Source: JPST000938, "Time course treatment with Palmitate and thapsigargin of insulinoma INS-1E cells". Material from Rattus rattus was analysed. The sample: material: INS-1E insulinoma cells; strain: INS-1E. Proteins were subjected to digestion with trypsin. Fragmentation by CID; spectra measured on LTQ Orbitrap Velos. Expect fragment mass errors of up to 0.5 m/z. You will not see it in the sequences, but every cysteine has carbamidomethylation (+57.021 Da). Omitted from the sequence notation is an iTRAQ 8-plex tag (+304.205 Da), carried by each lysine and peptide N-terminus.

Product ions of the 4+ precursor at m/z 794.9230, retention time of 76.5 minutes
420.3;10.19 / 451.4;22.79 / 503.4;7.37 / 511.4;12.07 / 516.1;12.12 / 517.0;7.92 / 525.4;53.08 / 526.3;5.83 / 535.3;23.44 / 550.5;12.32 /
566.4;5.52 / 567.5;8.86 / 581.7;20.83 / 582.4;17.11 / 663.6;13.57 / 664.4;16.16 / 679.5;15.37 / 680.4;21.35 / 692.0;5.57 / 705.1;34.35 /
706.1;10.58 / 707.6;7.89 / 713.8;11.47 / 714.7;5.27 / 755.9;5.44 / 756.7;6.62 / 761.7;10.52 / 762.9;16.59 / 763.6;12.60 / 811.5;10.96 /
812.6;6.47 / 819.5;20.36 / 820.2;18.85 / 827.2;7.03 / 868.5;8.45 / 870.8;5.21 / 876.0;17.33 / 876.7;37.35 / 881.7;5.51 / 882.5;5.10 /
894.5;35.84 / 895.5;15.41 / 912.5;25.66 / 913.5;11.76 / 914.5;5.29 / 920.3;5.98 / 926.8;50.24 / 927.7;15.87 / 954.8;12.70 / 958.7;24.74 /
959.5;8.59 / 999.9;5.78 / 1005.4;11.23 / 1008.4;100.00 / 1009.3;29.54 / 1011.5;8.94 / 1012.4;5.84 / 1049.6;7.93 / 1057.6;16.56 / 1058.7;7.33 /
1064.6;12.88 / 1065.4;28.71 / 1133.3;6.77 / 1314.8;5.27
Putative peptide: DDEFTHLYTLIVRPDNTYEVK
Confidence: confident, 99%
PTMs: only the fixed ones | Elemental formula: C130[13C]14H222N34[15N]2O44 | Calculated monoisotopic mass: 3175.6651 Da | Mass error: -0.7 ppm | Backbone bonds with an ion: 15 of 20 | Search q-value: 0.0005 | Source protein: Calreticulin (Calr, P18418) | Precursor neutral mass: 3175.663 Da | Residues whose order the peaks leave open: T9-L10, V12-R13, P14-D15, N16-Y18
Explained peaks:
420.3;10.19 (b1) / 451.4;22.79 (y1) / 503.4;7.37 (n/a) / 511.4;12.07 (n/a) / 516.1;12.12 (n/a) / 517.0;7.92 (n/a) / 525.4;53.08 (b6++) / 526.3;5.83 (n/a) / 535.3;23.44 (b2) / 550.5;12.32 (y2) /
566.4;5.52 (n/a) / 567.5;8.86 (n/a) / 581.7;20.83 (n/a) / 582.4;17.11 (n/a) / 663.6;13.57 (b8++) / 664.4;16.16 (b3) / 679.5;15.37 (y3) / 680.4;21.35 (n/a) / 692.0;5.57 (n/a) / 705.1;34.35 (n/a) /
706.1;10.58 (n/a) / 707.6;7.89 (n/a) / 713.8;11.47 (n/a) / 714.7;5.27 (n/a) / 755.9;5.44 (y16+++) / 756.7;6.62 (n/a) / 761.7;10.52 (n/a) / 762.9;16.59 (y10++) / 763.6;12.60 (n/a) / 811.5;10.96 (b4) /
812.6;6.47 (b4 isotope) / 819.5;20.36 (y11++) / 820.2;18.85 (n/a) / 827.2;7.03 (b11++) / 868.5;8.45 (n/a) / 870.8;5.21 (n/a) / 876.0;17.33 (n/a) / 876.7;37.35 (b12++ or b19+++) / 881.7;5.51 (n/a) / 882.5;5.10 (n/a) /
894.5;35.84 (b5-H2O) / 895.5;15.41 (b5-H2O isotope) / 912.5;25.66 (b5) / 913.5;11.76 (b5 isotope) / 914.5;5.29 (n/a) / 920.3;5.98 (n/a) / 926.8;50.24 (y13++) / 927.7;15.87 (n/a) / 954.8;12.70 (b13++) / 958.7;24.74 (n/a) /
959.5;8.59 (n/a) / 999.9;5.78 (n/a) / 1005.4;11.23 (n/a) / 1008.4;100.00 (y14++) / 1009.3;29.54 (n/a) / 1011.5;8.94 (n/a) / 1012.4;5.84 (n/a) / 1049.6;7.93 (b6) / 1057.6;16.56 (y6) / 1058.7;7.33 (y6 isotope) /
1064.6;12.88 (y15++) / 1065.4;28.71 (n/a) / 1133.3;6.77 (y16++) / 1314.8;5.27 (n/a)